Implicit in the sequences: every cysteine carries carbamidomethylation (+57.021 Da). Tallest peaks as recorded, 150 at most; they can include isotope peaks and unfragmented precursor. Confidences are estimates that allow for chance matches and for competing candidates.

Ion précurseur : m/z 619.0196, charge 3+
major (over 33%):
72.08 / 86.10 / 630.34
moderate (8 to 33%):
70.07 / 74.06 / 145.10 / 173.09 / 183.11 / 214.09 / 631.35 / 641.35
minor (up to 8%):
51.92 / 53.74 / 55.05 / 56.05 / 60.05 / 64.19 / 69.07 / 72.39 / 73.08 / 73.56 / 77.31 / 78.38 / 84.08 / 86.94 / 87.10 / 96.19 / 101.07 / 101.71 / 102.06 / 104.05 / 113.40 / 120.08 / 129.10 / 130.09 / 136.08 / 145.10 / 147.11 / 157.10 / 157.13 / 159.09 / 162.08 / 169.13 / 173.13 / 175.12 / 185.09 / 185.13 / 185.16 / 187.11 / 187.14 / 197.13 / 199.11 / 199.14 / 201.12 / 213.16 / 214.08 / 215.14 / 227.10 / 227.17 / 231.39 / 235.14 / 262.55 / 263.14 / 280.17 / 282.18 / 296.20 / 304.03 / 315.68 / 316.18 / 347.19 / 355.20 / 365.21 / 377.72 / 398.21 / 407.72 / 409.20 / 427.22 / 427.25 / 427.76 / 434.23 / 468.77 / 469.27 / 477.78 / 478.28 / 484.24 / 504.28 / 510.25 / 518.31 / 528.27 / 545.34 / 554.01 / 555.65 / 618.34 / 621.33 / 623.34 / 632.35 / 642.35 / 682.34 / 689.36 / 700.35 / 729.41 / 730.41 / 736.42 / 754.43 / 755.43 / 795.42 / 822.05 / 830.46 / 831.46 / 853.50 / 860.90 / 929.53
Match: TAPSLETLIVTVPVSAEK [almost certain, 99%]
PTMs: none
Formula: C83H143N19O28
Calculated monoisotopic mass: 1854.0350 Da
Precursor error: +1.1 ppm
Intensity explained: 76%
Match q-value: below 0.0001
From protein: Oxidoreductase (CNAG_07782, J9VS16)
Protein's organism: Cryptococcus neoformans
Order not fixed by the main ion series: T1-A2, P3-T7, P13-V14, A16-E17
Peaks accounted for: 86.10 [imm L/I] | 72.08 [imm V] | 630.34 [y6] | 173.09 [b2] | 145.10 [a2] | 631.35 [y6 13C] | 70.07 [imm P] | 74.06 [y1^2] | 641.35 [int PSLETL] | 183.11 [int SL-H2O] | 201.12 [int SL] | 427.22 [int PSLE] | 173.13 [int SL-CO] | 729.41 [y7] | 129.10 [y1-H2O] | 830.46 [y8] | 147.11 [y1] | 185.16 [int IV-CO] | 213.16 [int IV] | 434.23 [y4] | 87.10 [imm L/I 13C] | 315.68 [y6^2] | 187.14 [int TL-CO] | 642.35 [int PSLETL 13C] | 73.08 [imm V 13C] | 795.42 [b8-H2O] | 484.24 [int PVSAE] | 215.14 [int TL] | 831.46 [y8 13C] | 187.11 [int VS] | 102.06 [imm E] | 700.35 [b7] | 632.35 [y6 13C2] | 84.08 [imm K-NH3] | 355.20 [int PVSA] | 365.21 [y7^2] | 197.13 [int VP] | 730.41 [y7 13C] | 169.13 [int VP-CO] | 296.20 [int VPV] | 682.34 [b7-H2O] | 185.09 [int PS] | 347.19 [y3] | 60.05 [imm S] | 528.27 [int PSLET] | 227.17 [int LI] | 316.18 [y6^2 13C] | 929.53 [y9] | 157.10 [int PS-CO] | 130.09 [y1-NH3]

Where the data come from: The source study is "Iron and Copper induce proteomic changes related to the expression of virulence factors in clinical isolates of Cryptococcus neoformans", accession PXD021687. The sample analysed here came from Cryptococcus neoformans VNI. The sample: strain: clinical isolate 2807 (VNI); material: cytoplasmic protein extract of yeast cells; medium: minimal medium. The sample was digested using trypsin. MS used: Q Exactive HF.